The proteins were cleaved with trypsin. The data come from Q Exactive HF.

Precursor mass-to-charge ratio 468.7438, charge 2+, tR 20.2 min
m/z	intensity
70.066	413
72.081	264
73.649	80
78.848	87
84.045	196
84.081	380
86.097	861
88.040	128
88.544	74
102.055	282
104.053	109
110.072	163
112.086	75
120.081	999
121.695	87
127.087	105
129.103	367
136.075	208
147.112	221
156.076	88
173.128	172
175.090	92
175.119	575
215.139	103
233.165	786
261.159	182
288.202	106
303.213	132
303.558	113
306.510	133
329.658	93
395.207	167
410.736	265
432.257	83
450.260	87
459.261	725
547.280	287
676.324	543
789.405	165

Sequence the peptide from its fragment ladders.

A neutral mass of 935.473 Da follows from the precursor at m/z 468.7438 with charge 2+.

Starting from water plus a proton (19.018), the y series reads from the C-terminus:
y1 175.119: +156.101 = R
y2 303.213: +128.094 = K
y3 432.257: +129.044 = E
y4 547.280: +115.023 = D
y5 676.324: +129.044 = E
y6 789.405: +113.081 = L/I
What is left from the last y ion to MH+: 147.08 = F

The matching peptide is FLEDEKR; 935.471 Da is its calculated mass. The ladders do not distinguish L from I.

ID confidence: near certain, 99%
Peak assignments: 120.081 is immonium F; 86.097 is immonium L/I; 233.165 is a2; 175.119 is y1; 676.324 is y5; 84.081 is immonium K-NH3; 547.280 is y4; 102.055 is immonium E; 84.045 is immonium E-H2O; 261.159 is b2; 395.207 is y6^2; 789.405 is y6; 303.213 is y2; 88.040 is immonium D; 329.658 is y5-H2O^2; 432.257 is y3; 112.086 is immonium R-NH3